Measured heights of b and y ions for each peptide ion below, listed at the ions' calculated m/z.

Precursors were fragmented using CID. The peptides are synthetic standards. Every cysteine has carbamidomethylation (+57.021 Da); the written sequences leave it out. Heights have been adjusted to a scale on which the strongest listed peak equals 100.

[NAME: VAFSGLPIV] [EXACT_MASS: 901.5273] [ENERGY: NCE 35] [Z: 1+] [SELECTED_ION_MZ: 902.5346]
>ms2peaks
328.223:12 <y3>
405.213:1 <b4>
441.307:4 <y4>
462.235:2 <b5>
498.329:3 <y5>
575.319:100 <b6>
585.361:7 <y6>
672.372:7 <b7>
732.429:8 <y7>
785.456:53 <b8>
803.466:5 <y8>

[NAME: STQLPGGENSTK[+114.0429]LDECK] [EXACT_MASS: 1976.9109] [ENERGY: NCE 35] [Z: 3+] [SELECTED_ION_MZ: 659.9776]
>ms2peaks
317.146:4 <b3>
430.230:9 <b4>
551.213:1 <y4>
641.325:1 <b7>
726.325:4 <y12++>
774.852:100 <y13++>
831.394:14 <y14++>
895.423:14 <y15++>

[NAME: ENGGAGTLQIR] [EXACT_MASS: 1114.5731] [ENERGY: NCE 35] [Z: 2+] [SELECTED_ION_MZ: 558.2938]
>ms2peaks
175.119:12 <y1>
244.093:5 <b2>
288.203:29 <y2>
301.114:2 <b3>
344.211:5 <y6++>
358.136:2 <b4>
408.240:2 <y8++>
416.262:40 <y3>
429.173:9 <b5>
436.751:9 <y9++>
486.194:2 <b6>
493.773:3 <y10++>
529.346:49 <y4>
587.242:1 <b7>
630.393:20 <y5>
687.415:100 <y6>
700.326:3 <b8>
758.452:16 <y7>
815.473:9 <y8>
828.385:4 <b9>
872.495:19 <y9>
941.469:4 <b10>

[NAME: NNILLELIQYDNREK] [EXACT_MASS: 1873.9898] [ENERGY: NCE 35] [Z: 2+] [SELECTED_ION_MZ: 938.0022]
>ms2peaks
342.177:28 <b3>
432.257:4 <y3>
455.261:14 <b4>
533.270:5 <y8++>
546.299:68 <y4>
568.345:17 <b5>
589.812:2 <y9++>
661.326:43 <y5>
697.388:32 <b6>
710.875:7 <y11++>
767.417:37 <y12++>
800.428:10 <b13++>
810.472:41 <b7>
823.959:21 <y13++>
824.390:100 <y6>
864.949:15 <b14++>
880.981:15 <y14++>
923.556:53 <b8>
952.448:74 <y7>
1051.615:14 <b9>
1065.532:93 <y8>
1178.616:63 <y9>
1214.678:19 <b10>
1307.659:70 <y10>
1329.705:10 <b11>
1420.743:52 <y11>
1443.748:1 <b12>
1533.827:33 <y12>
1599.849:10 <b13>
1646.911:1 <y13>
1728.891:10 <b14>

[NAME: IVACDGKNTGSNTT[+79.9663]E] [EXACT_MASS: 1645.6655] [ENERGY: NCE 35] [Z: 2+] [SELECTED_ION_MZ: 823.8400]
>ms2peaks
284.197:5 <b3>
329.074:6 <y2>
372.689:2 <b7++>
430.122:8 <y3>
444.228:5 <b4>
480.234:2 <b9++>
508.745:1 <b10++>
516.206:1 <y9++>
544.165:20 <y4>
559.254:24 <b5>
602.230:2 <y11++>
609.283:6 <b12++>
616.276:6 <b6>
631.197:19 <y5>
659.806:35 <b13++>
682.245:21 <y12++>
688.219:23 <y6>
717.764:100 <y13++>
744.371:41 <b7>
750.313:5 <b14++>
767.298:17 <y14++>
789.266:26 <y7>
858.414:23 <b8>
903.309:18 <y8>
959.461:41 <b9>
1016.483:23 <b10>
1031.404:6 <y9>
1088.426:33 <y10>
1103.515:26 <b11>
1203.453:17 <y11>
1217.558:20 <b12>
1318.606:13 <b13>
1363.483:7 <y12>
1434.520:21 <y13>

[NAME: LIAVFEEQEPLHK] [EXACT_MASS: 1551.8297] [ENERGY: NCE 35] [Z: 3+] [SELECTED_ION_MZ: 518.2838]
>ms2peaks
227.175:10 <b2>
298.213:2 <b3>
397.256:1 <y3>
494.309:1 <y4>
628.320:10 <y10++>
663.838:100 <y11++>
720.380:6 <y12++>

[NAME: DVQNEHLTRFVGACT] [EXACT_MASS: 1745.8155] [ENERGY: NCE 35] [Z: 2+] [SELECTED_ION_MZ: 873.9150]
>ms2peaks
280.096:10 <y2>
343.161:2 <b3>
408.155:5 <y4>
457.204:3 <b4>
507.223:8 <y5>
547.273:13 <b9++>
581.295:1 <y10++>
586.247:9 <b5>
620.807:36 <b10++>
654.292:9 <y6>
670.341:37 <b11++>
698.852:44 <b12++>
702.838:6 <y12++>
723.306:20 <b6>
734.371:81 <b13++>
766.867:9 <y13++>
810.393:26 <y7>
814.386:100 <b14++>
816.402:37 <y14++>
836.390:27 <b7>
911.440:43 <y8>
937.437:13 <b8>
1024.524:26 <y9>
1093.538:24 <b9>
1161.583:26 <y10>
1240.607:21 <b10>
1290.626:6 <y11>
1339.675:74 <b11>
1396.697:8 <b12>
1404.669:5 <y12>
1467.734:23 <b13>

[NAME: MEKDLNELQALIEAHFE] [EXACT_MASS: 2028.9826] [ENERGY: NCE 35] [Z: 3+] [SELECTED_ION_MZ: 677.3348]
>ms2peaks
252.610:2 <b4++>
261.090:2 <b2>
295.129:11 <y2>
366.173:1 <b6++>
373.179:4 <y6++>
389.185:5 <b3>
429.721:6 <y7++>
430.695:3 <b7++>
432.188:18 <y3>
465.240:4 <y8++>
487.237:17 <b8++>
503.225:30 <y4>
504.212:10 <b4>
529.269:13 <y9++>
551.266:29 <b9++>
585.811:7 <y10++>
586.784:88 <b10++>
617.296:9 <b5>
632.267:74 <y5>
643.326:83 <b11++>
650.333:11 <y11++>
699.869:16 <b12++>
707.354:6 <y12++>
731.339:10 <b6>
745.352:100 <y6>
763.896:4 <y13++>
764.390:33 <b13++>
799.908:15 <b14++>
821.410:7 <y14++>
858.436:43 <y7>
860.382:17 <b7>
868.438:70 <b15++>
885.457:9 <y15++>
929.473:41 <y8>
941.972:12 <b16++>
949.978:5 <y16++>
973.466:15 <b8>
1057.531:13 <y9>
1101.525:3 <b9>
1170.615:1 <y10>
1172.562:6 <b10>
1285.646:4 <b11>

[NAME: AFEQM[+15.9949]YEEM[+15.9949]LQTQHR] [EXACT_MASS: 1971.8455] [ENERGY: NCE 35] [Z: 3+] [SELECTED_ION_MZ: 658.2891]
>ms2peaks
219.113:7 <b2>
348.155:4 <b3>
440.236:1 <y3>
529.756:3 <y8++>
541.284:2 <y4>
594.277:7 <y9++>
623.249:4 <b5>
669.343:1 <y5>
675.809:21 <y10++>
749.327:23 <y11++>
782.427:1 <y6>
786.313:1 <b6>
813.356:39 <y12++>
877.877:100 <y13++>
915.355:1 <b7>

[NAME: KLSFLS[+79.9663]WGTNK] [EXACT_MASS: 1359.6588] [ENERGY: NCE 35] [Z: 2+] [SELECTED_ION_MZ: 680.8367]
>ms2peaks
242.186:28 <b2>
261.156:19 <y2>
295.189:5 <b5++>
303.156:3 <y5++>
329.218:16 <b3>
362.203:21 <y3>
378.688:2 <b6++>
386.655:3 <y6++>
419.225:35 <y4>
443.197:9 <y7++>
471.728:13 <b7++>
476.287:20 <b4>
500.239:10 <b8++>
516.731:20 <y8++>
550.762:13 <b9++>
560.247:26 <y9++>
589.371:100 <b5>
605.304:73 <y5>
607.784:51 <b10++>
616.789:30 <y10++>
756.369:7 <b6>
772.303:62 <y6>
885.387:17 <y7>
942.448:17 <b7>
999.470:12 <b8>
1032.455:21 <y8>
1100.518:9 <b9>
1119.487:52 <y9>
1214.561:18 <b10>
1232.571:27 <y10>

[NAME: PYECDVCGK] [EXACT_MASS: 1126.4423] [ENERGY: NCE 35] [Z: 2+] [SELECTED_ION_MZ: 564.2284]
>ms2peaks
204.134:5 <y2>
232.120:2 <y4++>
261.123:29 <b2>
289.634:4 <y5++>
364.165:21 <y3>
369.649:16 <y6++>
390.166:16 <b3>
434.170:9 <y7++>
463.233:57 <y4>
515.702:100 <y8++>
550.197:14 <b4>
578.260:13 <y5>
665.224:22 <b5>
738.291:60 <y6>
764.292:9 <b6>
867.333:99 <y7>
924.323:12 <b7>
981.344:9 <b8>
1030.397:31 <y8>

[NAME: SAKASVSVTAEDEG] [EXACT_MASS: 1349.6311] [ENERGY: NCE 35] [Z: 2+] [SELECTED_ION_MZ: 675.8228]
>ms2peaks
205.082:1 <y2>
287.171:4 <b3>
316.174:6 <b7++>
320.109:10 <y3>
358.208:6 <b4>
416.232:8 <b9++>
445.241:15 <b5>
449.151:12 <y4>
451.751:2 <b10++>
516.272:8 <b11++>
520.189:27 <y5>
544.309:67 <b6>
573.786:18 <b12++>
596.788:13 <y12++>
621.236:100 <y6>
631.341:29 <b7>
632.307:18 <y13++>
638.307:64 <b13++>
720.305:11 <y7>
730.409:85 <b8>
807.337:62 <y8>
831.457:33 <b9>
902.494:26 <b10>
906.405:10 <y9>
993.437:5 <y10>
1031.537:37 <b11>
1064.474:12 <y11>
1146.564:21 <b12>
1192.569:2 <y12>

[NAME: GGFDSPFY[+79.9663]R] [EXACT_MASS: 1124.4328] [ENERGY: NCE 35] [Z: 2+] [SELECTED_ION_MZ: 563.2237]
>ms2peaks
175.119:2 <y1>
262.119:11 <b3>
331.639:4 <y4++>
375.155:3 <y5++>
377.146:36 <b4>
418.149:10 <y2>
432.668:2 <y6++>
464.178:44 <b5>
506.202:27 <y7++>
534.713:11 <y8++>
662.270:100 <y4>
708.299:2 <b7>
749.302:76 <y5>
864.329:33 <y6>
951.328:3 <b8>